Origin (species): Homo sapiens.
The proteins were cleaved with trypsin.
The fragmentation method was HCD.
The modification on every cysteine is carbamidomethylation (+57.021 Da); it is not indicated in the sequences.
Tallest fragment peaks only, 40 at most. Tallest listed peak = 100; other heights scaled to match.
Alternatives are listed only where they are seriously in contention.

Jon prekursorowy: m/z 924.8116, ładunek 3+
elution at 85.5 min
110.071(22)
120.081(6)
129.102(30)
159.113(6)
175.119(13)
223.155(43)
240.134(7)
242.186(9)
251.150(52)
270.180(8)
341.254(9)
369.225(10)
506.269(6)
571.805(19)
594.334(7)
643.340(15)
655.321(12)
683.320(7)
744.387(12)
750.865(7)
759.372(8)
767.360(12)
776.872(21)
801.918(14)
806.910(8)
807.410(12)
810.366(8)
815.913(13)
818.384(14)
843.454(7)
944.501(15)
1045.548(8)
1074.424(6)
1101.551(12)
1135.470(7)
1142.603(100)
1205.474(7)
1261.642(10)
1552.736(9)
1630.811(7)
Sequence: HISSVMYKENLGTGIPTTVTPEIER [strong, 90%]
Precursor mass error: -1.2 ppm; Matched intensity: 67%; Bond coverage: 11 of 24; From protein: Nebulin (NEB, P20929); Organism: Homo sapiens; Order taken from the database: H1-I2, S3-M6, K8-G14, P21-E24
Labelled peaks:
110.071(22) imm. H
120.081(6) unassigned
129.102(30) unassigned
159.113(6) unassigned
175.119(13) y1
223.155(43) a2
240.134(7) unassigned
242.186(9) unassigned
251.150(52) b2
270.180(8) unassigned
341.254(9) unassigned
369.225(10) unassigned
506.269(6) b5-H2O
571.805(19) y10++
594.334(7) unassigned
643.340(15) y5
655.321(12) b6
683.320(7) unassigned
744.387(12) y6
750.865(7) b14-NH3++
759.372(8) b14++
767.360(12) unassigned
776.872(21) unassigned
801.918(14) unassigned
806.910(8) b15-H2O++
807.410(12) b15-H2O++ iso1
810.366(8) unassigned
815.913(13) b15++
818.384(14) b7
843.454(7) y7
944.501(15) y8
1045.548(8) y9
1074.424(6) unassigned
1101.551(12) unassigned
1135.470(7) unassigned
1142.603(100) y10
1205.474(7) unassigned
1261.642(10) y23++
1552.736(9) unassigned
1630.811(7) b15